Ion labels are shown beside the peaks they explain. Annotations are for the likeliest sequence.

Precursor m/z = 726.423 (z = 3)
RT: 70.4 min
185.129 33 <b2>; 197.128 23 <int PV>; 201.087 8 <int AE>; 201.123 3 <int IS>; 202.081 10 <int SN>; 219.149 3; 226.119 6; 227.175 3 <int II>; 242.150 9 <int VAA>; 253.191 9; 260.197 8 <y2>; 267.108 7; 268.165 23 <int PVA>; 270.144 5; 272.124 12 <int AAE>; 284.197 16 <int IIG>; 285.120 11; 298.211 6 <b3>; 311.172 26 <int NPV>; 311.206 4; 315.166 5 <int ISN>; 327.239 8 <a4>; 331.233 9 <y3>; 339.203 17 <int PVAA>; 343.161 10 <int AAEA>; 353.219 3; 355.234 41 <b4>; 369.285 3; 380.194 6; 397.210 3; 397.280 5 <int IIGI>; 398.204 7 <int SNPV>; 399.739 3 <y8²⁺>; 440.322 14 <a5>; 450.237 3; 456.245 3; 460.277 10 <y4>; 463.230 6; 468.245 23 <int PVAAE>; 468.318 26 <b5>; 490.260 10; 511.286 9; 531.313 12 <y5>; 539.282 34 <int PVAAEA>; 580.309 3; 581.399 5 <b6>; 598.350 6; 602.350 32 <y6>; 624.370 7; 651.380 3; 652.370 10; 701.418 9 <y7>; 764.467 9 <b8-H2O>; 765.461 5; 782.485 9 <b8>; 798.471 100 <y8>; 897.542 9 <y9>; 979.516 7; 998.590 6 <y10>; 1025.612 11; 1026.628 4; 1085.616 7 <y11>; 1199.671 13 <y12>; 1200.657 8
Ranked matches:
1) AIIGIISNPVNSTVPVAAEALK [high, 99%]
Modifications: none
Calculated monoisotopic mass: 2176.2467 Da
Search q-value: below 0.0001
From protein: Malate dehydrogenase (LMXM_33_0140, E9B4I1)
Protein's organism: Leishmania mexicana

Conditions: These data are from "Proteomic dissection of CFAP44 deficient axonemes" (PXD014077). Material from Leishmania mexicana MHOM/GT/2001/U1103 was analysed. Sample details: strain: MHOM/GT/2001/U1103 Cas9 T7; material: flagellar skeletons (axonemes) of promastigotes; genotype: parental (Cas9 T7); extract: detergent- and salt-insoluble flagellar skeleton fraction. Proteins were proteolysed with trypsin. Peptides were fragmented with HCD and the spectra were recorded on Q Exactive.